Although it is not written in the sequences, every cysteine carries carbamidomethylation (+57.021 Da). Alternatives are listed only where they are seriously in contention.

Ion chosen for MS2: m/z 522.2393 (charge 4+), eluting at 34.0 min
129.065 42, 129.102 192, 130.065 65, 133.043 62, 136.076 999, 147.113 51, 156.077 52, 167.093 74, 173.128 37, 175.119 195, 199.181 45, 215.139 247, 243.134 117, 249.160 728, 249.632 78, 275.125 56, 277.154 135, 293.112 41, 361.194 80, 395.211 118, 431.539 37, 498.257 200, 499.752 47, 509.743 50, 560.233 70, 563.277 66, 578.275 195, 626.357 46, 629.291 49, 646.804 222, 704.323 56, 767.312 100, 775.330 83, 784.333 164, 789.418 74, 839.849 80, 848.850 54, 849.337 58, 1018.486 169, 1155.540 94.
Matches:
- YILECDHHGGDYKHWR: confident
Modifications: only the fixed ones; Monoisotopic mass: 2084.9275 Da; Error: +0.3 ppm; Explained intensity: 81%; Bond coverage: 12 of 15; From protein: Beta-crystallin A3 (CRYBA1, P05813); Taxon: Homo sapiens; Stretches of unproven order: Y1-I2, G9-D11
Peak identities: {"136.076": "imm(Y)", "249.160": "a2", "215.139": "LE-CO internal", "646.804": "y10^2+", "498.257": "y3", "175.119": "y1", "578.275": "y9^2+", "1018.486": "y8", "784.333": "y12^2+", "277.154": "b2", "395.211": "y5^2+", "243.134": "LE internal", "1155.540": "y9", "775.330": "y12-H2O^2+", "361.194": "y2", "839.849": "y13-H2O^2+", "249.632": "y3^2+", "789.418": "y5", "133.043": "imm(C(cam))", "704.323": "y11^2+", "275.125": "HH internal", "848.850": "y13^2+", "509.743": "y8^2+", "626.357": "y4", "431.539": "y10^3+"}

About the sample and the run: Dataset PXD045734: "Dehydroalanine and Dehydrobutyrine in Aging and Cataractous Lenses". The biological source of the sample is Homo sapiens. enzyme=trypsin. MS2 spectra: HCD, acquired on Q Exactive.